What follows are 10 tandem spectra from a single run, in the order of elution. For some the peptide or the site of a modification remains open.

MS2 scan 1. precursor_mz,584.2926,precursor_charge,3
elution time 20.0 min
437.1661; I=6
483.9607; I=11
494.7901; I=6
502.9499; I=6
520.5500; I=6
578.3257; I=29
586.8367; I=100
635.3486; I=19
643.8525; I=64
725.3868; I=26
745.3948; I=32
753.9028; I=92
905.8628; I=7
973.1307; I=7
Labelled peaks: 494.7901 [y8++], 578.3257 [y10-NH3++], 586.8367 [y10++], 635.3486 [y11-NH3++], 643.8525 [y11++], 725.3868 [y12++], 745.3948 [y13-NH3++], 753.9028 [y13++]
Ranking:
- DEGYNPSYGARPLRR - strong
Intensity explained: 90%
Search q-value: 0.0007
Cleavage: one end was not made by the enzyme

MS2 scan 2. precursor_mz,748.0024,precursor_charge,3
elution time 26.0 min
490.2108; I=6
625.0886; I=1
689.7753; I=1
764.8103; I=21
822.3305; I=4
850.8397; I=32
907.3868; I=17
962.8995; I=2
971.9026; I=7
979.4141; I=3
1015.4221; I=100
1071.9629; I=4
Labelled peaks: 490.2108 [y7++], 764.8103 [y12++], 822.3305 [y13++], 850.8397 [y14++], 907.3868 [y15++], 962.8995 [y16-H2O++], 971.9026 [y16++], 979.4141 [y7+], 1015.4221 [y17++], 1071.9629 [y18++]
Ranking:
- VISELGDSAFEDQC(+57.02)GR(+14.02)C(+57.02)ER - weak
- VISELGDSAFEDQC(+57.02)GRC(+57.02)E(+14.02)R - very weak
- VISELGDSAFEDQC(+57.02)GRC(+57.02)ER(+14.02) - very weak
Same sequence; the site is what is uncertain.

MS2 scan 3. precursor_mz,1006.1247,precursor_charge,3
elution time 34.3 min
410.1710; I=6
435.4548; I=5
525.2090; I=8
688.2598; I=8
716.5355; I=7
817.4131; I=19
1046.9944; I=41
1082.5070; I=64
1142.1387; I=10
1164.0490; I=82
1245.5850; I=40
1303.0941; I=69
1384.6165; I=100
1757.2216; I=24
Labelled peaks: 410.1710 [b3+], 525.2090 [b4+], 688.2598 [b5+], 817.4131 [y13++], 1046.9944 [y18++], 1082.5070 [y19++], 1164.0490 [y20++], 1245.5850 [y21++], 1303.0941 [y22++], 1384.6165 [y23++]
Ranking:
- M(+15.99)VYDYYASGAEDQWTLQENRNAFAR via the M+2 peak - strong
Intensity explained: 91%
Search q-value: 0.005

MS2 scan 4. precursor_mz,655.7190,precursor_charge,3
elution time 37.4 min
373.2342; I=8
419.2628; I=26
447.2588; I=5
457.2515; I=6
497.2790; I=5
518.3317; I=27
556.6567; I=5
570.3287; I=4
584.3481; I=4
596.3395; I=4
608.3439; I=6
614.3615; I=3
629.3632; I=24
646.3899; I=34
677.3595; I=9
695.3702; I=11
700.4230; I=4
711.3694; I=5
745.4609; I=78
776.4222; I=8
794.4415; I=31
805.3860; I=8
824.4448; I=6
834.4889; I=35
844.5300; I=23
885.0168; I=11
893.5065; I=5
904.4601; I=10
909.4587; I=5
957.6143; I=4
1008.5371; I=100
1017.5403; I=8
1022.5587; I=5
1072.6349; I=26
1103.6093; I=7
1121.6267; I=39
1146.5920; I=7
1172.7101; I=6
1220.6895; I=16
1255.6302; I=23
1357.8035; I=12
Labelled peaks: 373.2342 [y6++], 419.2628 [y3+], 518.3317 [y4+], 596.3395 [internal-PNVSVV], 608.3439 [b6+], 629.3632 [y5-NH3+], 646.3899 [y5+], 677.3595 [b7-H2O+], 695.3702 [b7+], 745.4609 [y6+], 776.4222 [b8-H2O+], 794.4415 [b8+], 834.4889 [y15++], 844.5300 [y7+], 885.0168 [y16++], 893.5065 [b9+], 957.6143 [y8+], 1008.5371 [b10+], 1072.6349 [y9+], 1103.6093 [b11-H2O+], 1121.6267 [b11+], 1220.6895 [b12+], 1357.8035 [y12+]
Ranking:
- VPTPNVSVVDLVVQVSK(+57.02)K - moderate
- VPTPNVSVVDLVVQVSKK(+57.02) - very weak
Same sequence; the site is what is uncertain.

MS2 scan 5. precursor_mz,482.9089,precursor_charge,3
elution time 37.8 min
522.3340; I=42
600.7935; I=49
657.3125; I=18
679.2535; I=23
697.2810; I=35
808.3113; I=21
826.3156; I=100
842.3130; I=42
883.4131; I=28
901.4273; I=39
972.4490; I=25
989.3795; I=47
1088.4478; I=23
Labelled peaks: 522.3340 [y4+], 600.7935 [y10++], 883.4131 [y7-H2O+], 901.4273 [y7+], 972.4490 [y8+], 1088.4478 [b9+]
Ranking:
- VFDLAPEEYVLK + an aluminium ion in place of three protons (+23.958 Da) (site open) - weak

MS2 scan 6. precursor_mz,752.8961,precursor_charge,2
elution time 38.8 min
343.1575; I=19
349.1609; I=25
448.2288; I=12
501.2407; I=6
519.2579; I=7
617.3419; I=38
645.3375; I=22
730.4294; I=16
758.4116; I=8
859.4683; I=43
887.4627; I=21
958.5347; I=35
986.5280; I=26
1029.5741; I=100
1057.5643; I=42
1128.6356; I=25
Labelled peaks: 448.2288 [y4+], 519.2579 [y5+], 859.4683 [a9+], 887.4627 [b9+], 958.5347 [a10+], 986.5280 [b10+], 1029.5741 [a11+], 1057.5643 [b11+]
Ranking:
- ATDVMIAGKVAVIC(+57.02)G - weak

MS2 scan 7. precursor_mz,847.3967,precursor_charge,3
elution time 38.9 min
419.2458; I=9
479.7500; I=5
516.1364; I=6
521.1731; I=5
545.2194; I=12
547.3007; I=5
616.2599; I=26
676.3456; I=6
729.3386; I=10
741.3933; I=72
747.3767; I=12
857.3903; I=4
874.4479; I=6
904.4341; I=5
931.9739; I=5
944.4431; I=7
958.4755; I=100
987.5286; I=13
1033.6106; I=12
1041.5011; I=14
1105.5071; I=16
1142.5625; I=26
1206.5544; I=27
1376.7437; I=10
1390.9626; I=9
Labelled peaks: 419.2458 [y3+], 479.7500 [y8++], 545.2194 [b5+], 547.3007 [y4+], 616.2599 [b6+], 676.3456 [y5+], 729.3386 [b7+], 747.3767 [y6+], 857.3903 [b8+], 944.4431 [b9+], 958.4755 [y8+], 1105.5071 [y9+], 1142.5625 [y10-CH4SO+], 1206.5544 [y10+]
Ranking:
- (+57.02)-SAAEEALQSFSGVTM(+15.99)PNAEQPFR - very weak
- SAAE(+57.02)EALQSFSGVTM(+15.99)PNAEQPFR - very weak
- SAAEE(+57.02)ALQSFSGVTM(+15.99)PNAEQPFR - very weak
Same sequence; the site is what is uncertain.

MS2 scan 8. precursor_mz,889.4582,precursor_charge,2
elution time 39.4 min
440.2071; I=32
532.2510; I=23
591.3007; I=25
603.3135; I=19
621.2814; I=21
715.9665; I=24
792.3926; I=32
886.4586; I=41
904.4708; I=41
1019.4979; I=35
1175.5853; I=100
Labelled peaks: 440.2071 [b4-H2O+], 603.3135 [y5+], 621.2814 [b5+], 886.4586 [b8-H2O+], 904.4708 [b8+], 1019.4979 [b9+], 1175.5853 [b11+]
Ranking:
- EAKEYGLIDGVIM(+15.99)NPL - strong
Intensity explained: 73%
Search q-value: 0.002
Cleavage: one end was not made by the enzyme

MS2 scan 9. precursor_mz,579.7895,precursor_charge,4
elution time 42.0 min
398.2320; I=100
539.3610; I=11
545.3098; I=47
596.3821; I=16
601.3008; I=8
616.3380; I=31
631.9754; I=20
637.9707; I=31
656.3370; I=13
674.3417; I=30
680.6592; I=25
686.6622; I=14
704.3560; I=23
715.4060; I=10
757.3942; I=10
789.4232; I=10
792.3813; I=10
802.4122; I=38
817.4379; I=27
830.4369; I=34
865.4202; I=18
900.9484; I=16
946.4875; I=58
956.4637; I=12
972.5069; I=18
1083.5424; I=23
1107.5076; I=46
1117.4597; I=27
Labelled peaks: 545.3098 [y4+], 656.3370 [y5-H2O+], 674.3417 [y5+], 757.3942 [y12++], 792.3813 [y13-NH3++], 802.4122 [y6+], 865.4202 [y14++], 900.9484 [y15++], 956.4637 [y16-H2O++], 972.5069 [y8+], 1107.5076 [y9-H2O+]
Ranking:
- TLTAEAESFLKEGIQEQLER with an aluminium ion in place of three protons (+23.958 Da) (unlocalised) - weak

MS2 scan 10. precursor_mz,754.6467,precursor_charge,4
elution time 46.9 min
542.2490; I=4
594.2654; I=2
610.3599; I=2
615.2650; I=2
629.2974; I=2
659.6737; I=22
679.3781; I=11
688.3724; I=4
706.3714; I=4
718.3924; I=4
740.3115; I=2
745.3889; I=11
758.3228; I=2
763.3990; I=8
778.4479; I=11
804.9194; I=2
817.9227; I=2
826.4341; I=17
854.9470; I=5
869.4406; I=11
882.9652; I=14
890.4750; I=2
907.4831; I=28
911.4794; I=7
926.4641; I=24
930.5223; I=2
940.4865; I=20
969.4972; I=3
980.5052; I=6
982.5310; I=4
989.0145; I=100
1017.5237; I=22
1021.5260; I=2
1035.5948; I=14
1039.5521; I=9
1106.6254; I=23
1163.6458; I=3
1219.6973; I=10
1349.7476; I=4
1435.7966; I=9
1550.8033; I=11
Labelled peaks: 542.2490 [internal-PDLTD], 610.3599 [y10++], 659.6737 [y17+++], 679.3781 [y5+], 718.3924 [y12++], 745.3889 [b6-H2O+], 763.3990 [b6+], 778.4479 [y6+], 817.9227 [y14-NH3++], 826.4341 [y14++], 882.9652 [y15++], 890.4750 [y7-NH3+], 907.4831 [y7+], 926.4641 [b7+], 940.4865 [y16++], 980.5052 [y17-NH3++], 989.0145 [y17++], 1021.5260 [b8-H2O+], 1035.5948 [y8+], 1039.5521 [b8+], 1106.6254 [y9+], 1219.6973 [y10+], 1435.7966 [y12+], 1550.8033 [y13+]
Ranking:
- (+57.02)-KFETLSYLPDLTDSELAKEVDYLIR - very weak
- K(+57.02)FETLSYLPDLTDSELAKEVDYLIR - very weak
- KFE(+57.02)TLSYLPDLTDSELAKEVDYLIR - very weak
Same sequence; the site is what is uncertain.

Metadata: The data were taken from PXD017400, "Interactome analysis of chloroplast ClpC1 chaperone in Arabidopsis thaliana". The sample originates from Arabidopsis thaliana. Experimental condition: material: rosette leaf, StrepTactin affinity eluate. For digestion, trypsin was used. Measured on Q Exactive.